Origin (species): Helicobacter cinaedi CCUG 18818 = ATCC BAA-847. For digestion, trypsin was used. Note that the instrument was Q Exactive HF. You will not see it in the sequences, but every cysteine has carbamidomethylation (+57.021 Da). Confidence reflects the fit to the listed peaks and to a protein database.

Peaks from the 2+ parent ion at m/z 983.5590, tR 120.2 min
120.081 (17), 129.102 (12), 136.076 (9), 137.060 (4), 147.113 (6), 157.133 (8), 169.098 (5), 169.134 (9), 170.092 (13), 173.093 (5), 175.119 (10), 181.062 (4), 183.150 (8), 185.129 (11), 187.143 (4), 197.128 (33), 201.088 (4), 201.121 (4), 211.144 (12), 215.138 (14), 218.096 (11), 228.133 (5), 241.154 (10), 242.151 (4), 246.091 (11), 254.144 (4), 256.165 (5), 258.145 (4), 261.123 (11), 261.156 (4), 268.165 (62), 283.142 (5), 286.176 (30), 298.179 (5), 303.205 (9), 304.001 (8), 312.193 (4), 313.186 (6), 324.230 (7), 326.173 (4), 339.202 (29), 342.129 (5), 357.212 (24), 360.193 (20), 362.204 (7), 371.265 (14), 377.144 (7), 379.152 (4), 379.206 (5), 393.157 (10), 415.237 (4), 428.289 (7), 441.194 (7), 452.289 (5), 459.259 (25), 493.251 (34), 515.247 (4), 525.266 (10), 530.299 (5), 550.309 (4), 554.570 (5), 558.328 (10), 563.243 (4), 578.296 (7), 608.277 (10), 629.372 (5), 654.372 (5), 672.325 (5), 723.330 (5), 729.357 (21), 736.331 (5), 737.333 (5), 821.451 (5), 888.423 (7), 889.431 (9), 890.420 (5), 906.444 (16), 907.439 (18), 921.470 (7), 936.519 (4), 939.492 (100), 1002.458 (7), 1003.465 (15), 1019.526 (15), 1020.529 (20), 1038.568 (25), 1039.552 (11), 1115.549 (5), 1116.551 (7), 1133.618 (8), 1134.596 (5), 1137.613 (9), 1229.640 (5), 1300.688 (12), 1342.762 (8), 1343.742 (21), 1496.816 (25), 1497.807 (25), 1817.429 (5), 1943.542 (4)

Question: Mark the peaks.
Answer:
y(1) +K: 147.113
y(3) +SQ: 362.204
y(4) +Y: 525.266
y(5) +F: 672.325
y(6) +G: 729.357
y(8) +PL: 939.492
y(9) +V: 1038.568
y(10) +V: 1137.613
y(11) +Y: 1300.688
y(13) +PV: 1496.816
b(2) +LT: 215.138
b(3) +A: 286.176
y(1)-H2O: 129.102
y(2)-NH3: 258.145
y(8)-H2O: 921.470
b(2)-H2O: 197.128
b(3)-H2O: 268.165
b(5)-H2O: 452.289
a(2): 187.143
internal AIA: 256.165
internal TAIA: 357.212
internal PVY: 360.193
internal PVYV: 459.259
internal PVYVV: 558.328
internal PLGFY: 578.296
immonium F: 120.081
immonium Y: 136.076
y(13) iso1: 1497.807

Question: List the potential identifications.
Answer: LTAIAPVYVVPLGFYSQK
ID confidence: high, 95%